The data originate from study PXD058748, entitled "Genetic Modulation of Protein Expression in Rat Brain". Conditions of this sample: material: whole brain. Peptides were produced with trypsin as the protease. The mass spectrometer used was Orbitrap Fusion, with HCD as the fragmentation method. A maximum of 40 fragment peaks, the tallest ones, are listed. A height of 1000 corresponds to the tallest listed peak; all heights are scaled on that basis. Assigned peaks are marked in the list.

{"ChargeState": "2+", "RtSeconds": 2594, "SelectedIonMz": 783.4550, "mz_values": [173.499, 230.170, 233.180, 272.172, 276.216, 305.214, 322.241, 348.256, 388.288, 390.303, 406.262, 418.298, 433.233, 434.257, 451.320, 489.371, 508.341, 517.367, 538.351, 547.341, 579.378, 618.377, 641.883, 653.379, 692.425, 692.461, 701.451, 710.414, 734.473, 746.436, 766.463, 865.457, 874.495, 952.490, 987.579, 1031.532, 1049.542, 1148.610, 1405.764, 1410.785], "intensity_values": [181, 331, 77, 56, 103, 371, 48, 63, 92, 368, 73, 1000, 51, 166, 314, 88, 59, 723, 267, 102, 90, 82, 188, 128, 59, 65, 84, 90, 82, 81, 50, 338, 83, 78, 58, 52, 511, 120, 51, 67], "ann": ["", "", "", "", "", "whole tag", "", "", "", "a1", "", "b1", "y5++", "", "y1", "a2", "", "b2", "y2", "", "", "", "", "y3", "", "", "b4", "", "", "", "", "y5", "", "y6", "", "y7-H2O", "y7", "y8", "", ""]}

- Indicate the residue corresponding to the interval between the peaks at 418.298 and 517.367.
  Spacing 99.069 -> valine (V), residue mass 99.068.

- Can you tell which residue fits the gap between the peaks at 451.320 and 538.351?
  The peaks are 87.031 apart, matching serine (S) with residue mass 87.032.

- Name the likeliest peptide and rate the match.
  [+304.2071]-IVPSPDDSK[+304.2071]
Chance of being right: 99%
Likely also present: [+304.2071]-ELAQQIQK[+304.2071] (2+), giving b2 = 547.341; y2 = 579.378; b3 = 618.377; y3 = 692.461; b4 = 746.436; b5 = 874.495; b6 = 987.579